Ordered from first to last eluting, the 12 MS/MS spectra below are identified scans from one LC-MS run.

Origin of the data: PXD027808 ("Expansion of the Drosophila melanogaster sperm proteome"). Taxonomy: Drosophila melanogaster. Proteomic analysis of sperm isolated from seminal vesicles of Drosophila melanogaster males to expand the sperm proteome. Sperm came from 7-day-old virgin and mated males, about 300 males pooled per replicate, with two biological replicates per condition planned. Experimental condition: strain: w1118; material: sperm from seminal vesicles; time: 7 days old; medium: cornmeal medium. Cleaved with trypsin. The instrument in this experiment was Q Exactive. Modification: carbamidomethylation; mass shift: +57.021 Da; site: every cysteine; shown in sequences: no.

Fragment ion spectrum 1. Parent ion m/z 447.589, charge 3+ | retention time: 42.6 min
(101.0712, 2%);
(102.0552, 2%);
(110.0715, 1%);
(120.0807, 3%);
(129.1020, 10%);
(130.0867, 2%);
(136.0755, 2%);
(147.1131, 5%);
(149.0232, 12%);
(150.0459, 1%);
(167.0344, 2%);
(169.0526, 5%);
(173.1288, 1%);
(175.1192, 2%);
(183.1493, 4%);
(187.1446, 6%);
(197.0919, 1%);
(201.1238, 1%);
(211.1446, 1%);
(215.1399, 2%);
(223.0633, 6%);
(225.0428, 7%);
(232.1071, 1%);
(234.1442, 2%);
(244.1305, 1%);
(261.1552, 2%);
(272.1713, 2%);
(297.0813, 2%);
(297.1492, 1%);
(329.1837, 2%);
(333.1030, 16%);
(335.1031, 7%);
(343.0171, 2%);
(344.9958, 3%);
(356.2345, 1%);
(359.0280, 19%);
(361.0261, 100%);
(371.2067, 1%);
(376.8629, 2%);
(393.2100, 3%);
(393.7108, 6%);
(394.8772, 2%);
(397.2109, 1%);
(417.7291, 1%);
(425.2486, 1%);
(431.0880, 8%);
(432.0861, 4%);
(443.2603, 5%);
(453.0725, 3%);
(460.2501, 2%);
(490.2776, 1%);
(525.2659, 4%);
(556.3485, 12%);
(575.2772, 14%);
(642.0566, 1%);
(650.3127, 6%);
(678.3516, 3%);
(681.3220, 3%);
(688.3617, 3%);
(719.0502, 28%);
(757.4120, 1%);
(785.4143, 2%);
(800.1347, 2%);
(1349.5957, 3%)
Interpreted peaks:
101.0712	Imm-Q
129.1020	y1-H2O
130.0867	y1-NH3
147.1131	y1
211.1446	b2-NH3
244.1305	y2-NH3
261.1552	y2
329.1837	y9+++
393.2100	y7++
425.2486	b4-H2O
443.2603	b4
460.2501	y4
556.3485	b5
575.2772	y5
688.3617	y6
785.4143	y7
Call: KVQSLPLDAQNK
Confidence in the match: 90%
Other candidates: none in contention
Backbone bonds with an ion: 8 of 11 | Measured neutral mass: 1339.745 Da

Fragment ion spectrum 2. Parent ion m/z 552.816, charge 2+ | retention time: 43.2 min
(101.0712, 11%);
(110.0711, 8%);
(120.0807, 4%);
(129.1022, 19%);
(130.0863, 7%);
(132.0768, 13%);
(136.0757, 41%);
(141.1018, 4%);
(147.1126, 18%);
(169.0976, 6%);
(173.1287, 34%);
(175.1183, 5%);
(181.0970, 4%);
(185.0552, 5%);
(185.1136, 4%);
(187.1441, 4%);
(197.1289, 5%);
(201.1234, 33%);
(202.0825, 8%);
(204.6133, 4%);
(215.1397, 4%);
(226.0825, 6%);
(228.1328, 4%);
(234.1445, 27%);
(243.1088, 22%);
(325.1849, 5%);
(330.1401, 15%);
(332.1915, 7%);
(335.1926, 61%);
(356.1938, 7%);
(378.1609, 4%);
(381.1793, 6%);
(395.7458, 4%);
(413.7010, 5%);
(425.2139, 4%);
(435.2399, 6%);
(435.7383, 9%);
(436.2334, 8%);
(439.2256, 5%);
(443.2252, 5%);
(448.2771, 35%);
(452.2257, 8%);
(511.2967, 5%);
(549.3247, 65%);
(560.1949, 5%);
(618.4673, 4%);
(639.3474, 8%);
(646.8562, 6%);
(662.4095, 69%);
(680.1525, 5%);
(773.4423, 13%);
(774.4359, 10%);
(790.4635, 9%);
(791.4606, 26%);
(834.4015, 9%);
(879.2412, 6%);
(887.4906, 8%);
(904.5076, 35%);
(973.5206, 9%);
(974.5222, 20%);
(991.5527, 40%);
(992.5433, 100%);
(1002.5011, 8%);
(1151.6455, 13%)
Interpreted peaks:
101.0712	Imm-Q
129.1022	y1-H2O
130.0863	y1-NH3
147.1126	y1
173.1287	a2
187.1441	int LT-CO
197.1289	int LT-H2O
201.1234	b2
202.0825	int SN
215.1397	int LT
234.1445	y2
243.1088	int NQ
330.1401	int SNQ
335.1926	y3
356.1938	int NQL
425.2139	b4-H2O
443.2252	b4
448.2771	y4
549.3247	y5
639.3474	b6-H2O
662.4095	y6
773.4423	y7-NH3
790.4635	y7
887.4906	y8-NH3
904.5076	y8
974.5222	y9-NH3
991.5527	y9
Call: ISNQLTITSK
Confidence in the match: 99%
Other candidates: none in contention
Backbone bonds with an ion: 9 of 9 | Measured neutral mass: 1103.617 Da

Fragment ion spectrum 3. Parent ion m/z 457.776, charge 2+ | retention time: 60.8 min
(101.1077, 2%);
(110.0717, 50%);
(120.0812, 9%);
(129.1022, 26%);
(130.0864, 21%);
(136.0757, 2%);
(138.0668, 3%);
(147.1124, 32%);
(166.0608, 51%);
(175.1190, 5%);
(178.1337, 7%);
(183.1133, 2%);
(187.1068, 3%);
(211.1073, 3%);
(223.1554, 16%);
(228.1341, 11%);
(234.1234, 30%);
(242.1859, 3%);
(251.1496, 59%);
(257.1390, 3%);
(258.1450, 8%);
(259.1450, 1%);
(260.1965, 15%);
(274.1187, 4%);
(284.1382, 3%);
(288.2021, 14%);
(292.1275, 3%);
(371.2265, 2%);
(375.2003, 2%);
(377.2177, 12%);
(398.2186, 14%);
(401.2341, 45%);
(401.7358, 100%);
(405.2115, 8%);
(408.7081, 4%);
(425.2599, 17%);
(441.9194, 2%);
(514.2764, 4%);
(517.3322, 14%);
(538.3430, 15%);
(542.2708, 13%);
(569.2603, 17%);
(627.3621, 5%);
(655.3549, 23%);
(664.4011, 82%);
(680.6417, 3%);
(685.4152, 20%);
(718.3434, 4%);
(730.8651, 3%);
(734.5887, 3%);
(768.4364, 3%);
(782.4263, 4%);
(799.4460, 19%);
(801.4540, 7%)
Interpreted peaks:
101.1077	Imm-K
110.0717	Imm-H
120.0812	Imm-F
129.1022	y1-H2O
130.0864	y1-NH3
147.1124	y1
223.1554	a2
234.1234	b4-H2O++
242.1859	y2-H2O
251.1496	b2
258.1450	int SGL
260.1965	y2
274.1187	int FSG-H2O
292.1275	int FSG
371.2265	int SGLL
398.2186	b3
401.2341	y7++
405.2115	int FSGL
514.2764	a5
517.3322	y5
542.2708	b5
627.3621	a6
655.3549	b6
664.4011	y6
768.4364	b7
801.4540	y7
Call: IHFSGLLK
Confidence in the match: 99%
Other candidates: none in contention
Backbone bonds with an ion: 6 of 7 | Measured neutral mass: 913.537 Da

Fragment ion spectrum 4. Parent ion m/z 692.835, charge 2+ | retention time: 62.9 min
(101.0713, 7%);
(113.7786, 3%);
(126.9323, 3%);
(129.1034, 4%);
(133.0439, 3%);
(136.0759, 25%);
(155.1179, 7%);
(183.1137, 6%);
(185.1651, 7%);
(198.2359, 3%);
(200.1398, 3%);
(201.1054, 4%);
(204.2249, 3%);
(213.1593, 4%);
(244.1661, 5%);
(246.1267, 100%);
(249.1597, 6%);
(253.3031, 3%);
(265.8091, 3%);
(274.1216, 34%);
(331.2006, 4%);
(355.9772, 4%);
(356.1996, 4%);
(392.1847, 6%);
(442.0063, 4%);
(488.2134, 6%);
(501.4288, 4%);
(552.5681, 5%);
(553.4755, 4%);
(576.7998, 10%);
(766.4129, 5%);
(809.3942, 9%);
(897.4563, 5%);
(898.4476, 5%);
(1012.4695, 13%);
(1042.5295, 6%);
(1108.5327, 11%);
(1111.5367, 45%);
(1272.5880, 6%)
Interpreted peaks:
101.0713	Imm-Q
129.1034	y1-H2O
133.0439	a1
136.0759	Imm-Y
185.1651	int IV-CO
213.1593	int IV
246.1267	a2
274.1216	b2
488.2134	b4
766.4129	y6
897.4563	y7
1012.4695	y8
1111.5367	y9
Call: CIVDMTYQNLK
Confidence in the match: 90%
Other candidates: none in contention
Backbone bonds with an ion: 4 of 10 | Measured neutral mass: 1383.655 Da

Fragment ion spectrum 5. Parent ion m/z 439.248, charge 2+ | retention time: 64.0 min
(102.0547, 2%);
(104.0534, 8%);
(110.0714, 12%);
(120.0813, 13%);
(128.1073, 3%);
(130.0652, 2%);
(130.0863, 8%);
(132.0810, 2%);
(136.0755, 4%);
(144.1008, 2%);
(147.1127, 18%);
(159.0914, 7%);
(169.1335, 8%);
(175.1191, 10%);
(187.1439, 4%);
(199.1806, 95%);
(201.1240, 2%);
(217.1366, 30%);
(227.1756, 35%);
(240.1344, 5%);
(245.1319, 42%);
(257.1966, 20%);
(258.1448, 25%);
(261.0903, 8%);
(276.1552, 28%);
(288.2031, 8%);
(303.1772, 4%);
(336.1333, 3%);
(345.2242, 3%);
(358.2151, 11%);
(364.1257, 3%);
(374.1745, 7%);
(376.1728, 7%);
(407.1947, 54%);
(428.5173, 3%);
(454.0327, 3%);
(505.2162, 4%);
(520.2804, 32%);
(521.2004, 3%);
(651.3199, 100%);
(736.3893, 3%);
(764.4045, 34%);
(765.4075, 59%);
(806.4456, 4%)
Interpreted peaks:
102.0547	Imm-E
104.0534	Imm-M
130.0863	y1-NH3
147.1127	y1
199.1806	a2
217.1366	int LM-CO
227.1756	b2
245.1319	int LM
258.1448	y2-H2O
261.0903	int ME
276.1552	y2
358.2151	b3
374.1745	int LME
376.1728	int MLM
407.1947	y3
505.2162	int MLME
520.2804	y4
651.3199	y5
764.4045	y6
Call: ILMLMEK
Confidence in the match: 99%
Other candidates: none in contention
Backbone bonds with an ion: 6 of 6 | Measured neutral mass: 876.481 Da

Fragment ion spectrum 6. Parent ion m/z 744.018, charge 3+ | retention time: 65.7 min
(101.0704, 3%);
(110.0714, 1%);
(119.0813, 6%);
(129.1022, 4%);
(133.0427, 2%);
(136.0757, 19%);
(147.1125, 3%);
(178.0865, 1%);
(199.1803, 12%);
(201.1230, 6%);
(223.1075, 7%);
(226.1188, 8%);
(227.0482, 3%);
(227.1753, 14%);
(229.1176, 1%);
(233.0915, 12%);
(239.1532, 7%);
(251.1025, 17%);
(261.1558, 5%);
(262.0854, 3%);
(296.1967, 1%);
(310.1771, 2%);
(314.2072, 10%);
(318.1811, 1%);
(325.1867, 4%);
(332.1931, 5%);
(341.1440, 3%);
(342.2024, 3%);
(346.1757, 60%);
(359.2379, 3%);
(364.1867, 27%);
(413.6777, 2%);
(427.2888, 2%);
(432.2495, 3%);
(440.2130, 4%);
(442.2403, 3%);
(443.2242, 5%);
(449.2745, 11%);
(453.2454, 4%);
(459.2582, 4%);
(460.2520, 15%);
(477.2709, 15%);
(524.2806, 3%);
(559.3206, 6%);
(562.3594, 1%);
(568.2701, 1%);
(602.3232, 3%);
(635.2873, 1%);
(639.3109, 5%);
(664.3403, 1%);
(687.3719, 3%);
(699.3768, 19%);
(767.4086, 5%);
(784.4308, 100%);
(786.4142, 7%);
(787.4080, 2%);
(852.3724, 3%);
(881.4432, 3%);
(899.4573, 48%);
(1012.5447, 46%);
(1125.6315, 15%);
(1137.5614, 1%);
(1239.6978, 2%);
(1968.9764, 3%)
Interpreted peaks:
110.0714	Imm-H
133.0427	Imm-C(cam)
262.0854	b2
359.2379	y3
413.6777	b7++
602.3232	y6
699.3768	y7
786.4142	y8
1137.5614	b10
1968.9764	y18
Call: TCAENLHVVLCM[+15.9949]SPAGDALR
Confidence in the match: 90%
Other candidates: none in contention
Backbone bonds with an ion: 7 of 19 | Measured neutral mass: 2229.032 Da
Further peaks fit a co-eluting peptide: YSLLIDPQVQANK, charge 2, m/z 744.91; its peaks: y1 147.1125, b2 251.1025, y2 261.1558, y3 332.1931, b3 364.1867, y4 460.2520, b4 477.2709, y5 559.3206, y6 687.3719, y7 784.4308, y8 899.4573, y9 1012.5447

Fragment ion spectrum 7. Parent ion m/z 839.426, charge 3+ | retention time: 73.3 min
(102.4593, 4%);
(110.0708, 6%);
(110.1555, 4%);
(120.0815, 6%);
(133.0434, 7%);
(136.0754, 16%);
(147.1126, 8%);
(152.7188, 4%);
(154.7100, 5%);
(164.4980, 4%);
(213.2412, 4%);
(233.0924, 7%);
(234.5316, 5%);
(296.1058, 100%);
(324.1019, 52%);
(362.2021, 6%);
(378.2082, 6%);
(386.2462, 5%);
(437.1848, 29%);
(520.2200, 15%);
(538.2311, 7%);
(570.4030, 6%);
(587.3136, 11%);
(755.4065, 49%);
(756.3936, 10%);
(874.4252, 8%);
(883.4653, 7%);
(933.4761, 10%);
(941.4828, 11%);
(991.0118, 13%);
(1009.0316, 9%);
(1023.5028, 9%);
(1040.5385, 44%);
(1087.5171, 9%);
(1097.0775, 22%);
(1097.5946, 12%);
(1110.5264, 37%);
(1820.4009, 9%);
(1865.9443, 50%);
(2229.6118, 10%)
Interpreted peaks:
110.0708	Imm-H
133.0434	a1
136.0754	Imm-Y
147.1126	y1
296.1058	a2
324.1019	b2
362.2021	y4
378.2082	y9++
437.1848	b3
520.2200	b4-H2O
538.2311	b4
587.3136	y7
755.4065	y9
883.4653	y11
933.4761	y20++
1040.5385	y22++
1087.5171	y13
1097.0775	y23++
1865.9443	y20
Call: CYITLTQSLHLVM[+15.9949]GGAPAGPAGTGK
Confidence in the match: 90%
Other candidates: none in contention
Backbone bonds with an ion: 10 of 24 | Measured neutral mass: 2515.256 Da

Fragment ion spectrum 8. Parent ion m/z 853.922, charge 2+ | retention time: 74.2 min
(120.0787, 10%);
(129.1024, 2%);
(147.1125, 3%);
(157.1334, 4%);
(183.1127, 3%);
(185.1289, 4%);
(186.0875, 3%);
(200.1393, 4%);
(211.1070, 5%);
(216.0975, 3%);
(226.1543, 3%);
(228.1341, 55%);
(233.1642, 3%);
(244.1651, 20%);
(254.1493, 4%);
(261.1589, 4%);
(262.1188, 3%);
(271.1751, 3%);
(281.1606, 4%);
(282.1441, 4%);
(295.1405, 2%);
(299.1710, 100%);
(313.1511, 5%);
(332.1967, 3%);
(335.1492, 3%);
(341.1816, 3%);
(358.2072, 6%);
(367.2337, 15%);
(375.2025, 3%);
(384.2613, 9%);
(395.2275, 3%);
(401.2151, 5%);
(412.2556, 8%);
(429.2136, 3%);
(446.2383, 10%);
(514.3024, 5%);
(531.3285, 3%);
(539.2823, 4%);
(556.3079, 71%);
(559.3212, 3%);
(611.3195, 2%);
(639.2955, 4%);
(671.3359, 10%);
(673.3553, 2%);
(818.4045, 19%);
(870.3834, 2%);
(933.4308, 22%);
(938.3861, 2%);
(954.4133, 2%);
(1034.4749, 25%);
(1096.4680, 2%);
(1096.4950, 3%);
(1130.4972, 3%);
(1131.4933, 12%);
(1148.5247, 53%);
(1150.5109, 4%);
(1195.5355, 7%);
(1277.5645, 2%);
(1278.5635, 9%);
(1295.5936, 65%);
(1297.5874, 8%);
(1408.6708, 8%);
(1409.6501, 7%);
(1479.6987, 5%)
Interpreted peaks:
120.0787	Imm-F
129.1024	y1-H2O
147.1125	y1
157.1334	int AL-CO
185.1289	int AL
186.0875	int NA
200.1393	a2
211.1070	b2-NH3
216.0975	int NT
226.1543	y2-H2O
228.1341	b2
233.1642	int LF-CO
244.1651	y2
261.1589	int LF
262.1188	int FN
271.1751	a3
281.1606	b3-H2O
282.1441	b3-NH3
295.1405	int PTN-H2O
299.1710	b3
313.1511	int PTN
332.1967	int ALF
341.1816	y3-NH3
358.2072	y3
375.2025	int LFN
384.2613	a4
395.2275	b4-NH3
412.2556	b4
446.2383	int NALF
531.3285	a5
539.2823	y5-NH3
556.3079	y5
559.3212	b5
639.2955	y11-H2O++
671.3359	y6
818.4045	y7
933.4308	y8
1034.4749	y9
1130.4972	y10-H2O
1131.4933	y10-NH3
1148.5247	y10
1277.5645	y11-H2O
1278.5635	y11-NH3
1295.5936	y11
1408.6708	y12
1479.6987	y13
Call: LNALFNTDFDPTNPK
Confidence in the match: 99%
Other candidates: none in contention
Backbone bonds with an ion: 12 of 14 | Measured neutral mass: 1705.829 Da

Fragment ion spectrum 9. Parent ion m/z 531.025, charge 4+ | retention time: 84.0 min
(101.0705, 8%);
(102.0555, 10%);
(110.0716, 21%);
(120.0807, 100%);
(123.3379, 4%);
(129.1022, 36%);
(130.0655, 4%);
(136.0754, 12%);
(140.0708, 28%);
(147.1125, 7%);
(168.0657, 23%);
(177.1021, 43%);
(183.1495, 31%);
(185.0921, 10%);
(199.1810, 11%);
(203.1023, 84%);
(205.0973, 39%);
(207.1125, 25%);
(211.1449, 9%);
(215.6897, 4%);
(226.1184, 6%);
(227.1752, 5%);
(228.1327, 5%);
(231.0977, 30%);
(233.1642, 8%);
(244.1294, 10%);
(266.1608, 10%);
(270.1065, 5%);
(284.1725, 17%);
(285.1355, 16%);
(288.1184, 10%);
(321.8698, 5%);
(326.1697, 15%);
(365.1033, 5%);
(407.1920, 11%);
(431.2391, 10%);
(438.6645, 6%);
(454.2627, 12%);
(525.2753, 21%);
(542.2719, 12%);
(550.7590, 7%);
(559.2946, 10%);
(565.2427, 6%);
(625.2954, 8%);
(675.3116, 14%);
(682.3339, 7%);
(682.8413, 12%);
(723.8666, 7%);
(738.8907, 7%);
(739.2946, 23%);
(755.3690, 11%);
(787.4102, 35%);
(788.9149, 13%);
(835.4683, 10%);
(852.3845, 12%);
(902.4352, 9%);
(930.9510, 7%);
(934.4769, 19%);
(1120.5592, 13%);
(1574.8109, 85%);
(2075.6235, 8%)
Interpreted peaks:
101.0705	Imm-Q
102.0555	Imm-E
110.0716	Imm-H
120.0807	Imm-F
129.1022	y1-H2O
147.1125	y1
203.1023	a2
231.0977	b2
266.1608	y2-H2O
270.1065	b3-H2O
284.1725	y2
288.1184	b3
326.1697	int PID
431.2391	y3
454.2627	int PIDK
525.2753	y12+++
542.2719	y4-NH3
559.2946	y4
682.3339	y10++
738.8907	y11++
755.3690	int PIDKWD
787.4102	y12++
934.4769	y7
1120.5592	y8
Call: TEGFLPIDKWDFIQFHK
Confidence in the match: 99%
Other candidates: none in contention
Backbone bonds with an ion: 11 of 16 | Measured neutral mass: 2120.071 Da

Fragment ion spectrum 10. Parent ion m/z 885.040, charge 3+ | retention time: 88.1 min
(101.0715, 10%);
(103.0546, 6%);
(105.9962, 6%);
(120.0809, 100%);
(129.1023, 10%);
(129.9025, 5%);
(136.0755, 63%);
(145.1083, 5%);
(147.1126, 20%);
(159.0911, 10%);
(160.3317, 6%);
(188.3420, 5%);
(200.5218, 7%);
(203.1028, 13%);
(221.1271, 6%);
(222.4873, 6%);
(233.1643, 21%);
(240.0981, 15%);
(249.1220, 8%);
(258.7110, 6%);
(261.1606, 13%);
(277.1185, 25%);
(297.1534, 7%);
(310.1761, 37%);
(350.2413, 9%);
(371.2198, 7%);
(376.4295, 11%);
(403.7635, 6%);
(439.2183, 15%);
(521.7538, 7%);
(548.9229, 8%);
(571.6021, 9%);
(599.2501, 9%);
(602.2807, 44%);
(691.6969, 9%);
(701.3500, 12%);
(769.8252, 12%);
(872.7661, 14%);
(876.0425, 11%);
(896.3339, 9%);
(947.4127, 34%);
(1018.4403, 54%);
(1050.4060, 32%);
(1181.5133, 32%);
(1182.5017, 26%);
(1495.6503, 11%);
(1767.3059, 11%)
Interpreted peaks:
101.0715	Imm-Q
120.0809	Imm-F
129.1023	a2
136.0755	Imm-Y
147.1126	y1
221.1271	int TF-CO
249.1220	int TF
277.1185	int FE
310.1761	y2
439.2183	y3
602.2807	y4
701.3500	y5
896.3339	b8
947.4127	y7
1018.4403	y8
1050.4060	b10-H2O
1181.5133	y9
Call: VGNFM[+15.9949]ESDATFEQYADMVYEYK
Confidence in the match: 90%
Other candidates: none in contention
Backbone bonds with an ion: 9 of 21 | Measured neutral mass: 2652.098 Da

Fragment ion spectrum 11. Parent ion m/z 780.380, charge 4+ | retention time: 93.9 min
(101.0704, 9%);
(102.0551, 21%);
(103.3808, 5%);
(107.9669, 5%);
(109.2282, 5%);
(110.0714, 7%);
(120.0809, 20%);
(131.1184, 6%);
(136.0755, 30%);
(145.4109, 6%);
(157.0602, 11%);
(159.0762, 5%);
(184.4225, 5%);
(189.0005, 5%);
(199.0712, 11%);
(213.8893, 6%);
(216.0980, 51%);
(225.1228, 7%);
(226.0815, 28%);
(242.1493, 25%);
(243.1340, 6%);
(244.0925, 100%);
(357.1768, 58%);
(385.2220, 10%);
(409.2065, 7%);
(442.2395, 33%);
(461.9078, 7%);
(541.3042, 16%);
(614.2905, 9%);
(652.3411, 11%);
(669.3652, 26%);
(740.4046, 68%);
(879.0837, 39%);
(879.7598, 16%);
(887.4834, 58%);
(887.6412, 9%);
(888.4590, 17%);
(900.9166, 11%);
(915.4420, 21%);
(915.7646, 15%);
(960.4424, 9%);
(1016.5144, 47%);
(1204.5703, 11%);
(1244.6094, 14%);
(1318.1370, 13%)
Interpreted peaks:
101.0704	Imm-Q
102.0551	Imm-E
110.0714	Imm-H
120.0809	Imm-F
136.0755	Imm-Y
216.0980	a2
225.1228	int EL-H2O
226.0815	b2-H2O
242.1493	int LQ
243.1340	int EL
244.0925	b2
357.1768	b3
385.2220	y3
442.2395	y4
541.3042	y5
652.3411	y6-NH3
669.3652	y6
740.4046	y7
887.4834	y8
1016.5144	y9
1244.6094	y11
Call: NELQAELDDVREDLAYDLEFAQVGHTK
Confidence in the match: 90%
Other candidates: none in contention
Backbone bonds with an ion: 10 of 26 | Measured neutral mass: 3117.491 Da

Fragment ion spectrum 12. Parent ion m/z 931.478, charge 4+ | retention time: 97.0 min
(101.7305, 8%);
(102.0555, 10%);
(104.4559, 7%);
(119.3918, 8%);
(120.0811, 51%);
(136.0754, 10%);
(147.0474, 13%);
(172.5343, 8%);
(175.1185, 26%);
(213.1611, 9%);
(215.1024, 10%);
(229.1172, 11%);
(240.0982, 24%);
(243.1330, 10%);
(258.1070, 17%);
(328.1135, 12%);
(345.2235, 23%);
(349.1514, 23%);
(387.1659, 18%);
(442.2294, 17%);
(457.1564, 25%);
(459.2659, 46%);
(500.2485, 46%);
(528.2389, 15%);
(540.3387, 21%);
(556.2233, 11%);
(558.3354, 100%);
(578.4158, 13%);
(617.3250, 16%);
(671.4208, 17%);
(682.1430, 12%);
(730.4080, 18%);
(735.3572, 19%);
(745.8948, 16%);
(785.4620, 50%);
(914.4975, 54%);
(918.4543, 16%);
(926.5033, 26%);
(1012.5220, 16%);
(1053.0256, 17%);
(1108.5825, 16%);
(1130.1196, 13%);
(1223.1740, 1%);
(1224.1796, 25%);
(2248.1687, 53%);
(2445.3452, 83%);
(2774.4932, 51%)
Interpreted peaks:
102.0555	a1
120.0811	Imm-F
175.1185	y1
213.1611	int LV
229.1172	int DL
240.0982	b2-H2O
243.1330	int EL
258.1070	b2
328.1135	int PDD
345.2235	y3
387.1659	b3-H2O
442.2294	int LVND
457.1564	int PDDE
459.2659	y4
500.2485	b4-H2O
556.2233	int PDDEV
558.3354	y5
617.3250	b5
671.4208	y6
730.4080	b6
735.3572	y13++
785.4620	y7
914.4975	y8
926.5033	b8-NH3
Call: EQFLVLVNDLLASGDIHELFPDDEVENIVNAVR
Confidence in the match: 90%
Other candidates: none in contention
Backbone bonds with an ion: 11 of 32 | Measured neutral mass: 3721.883 Da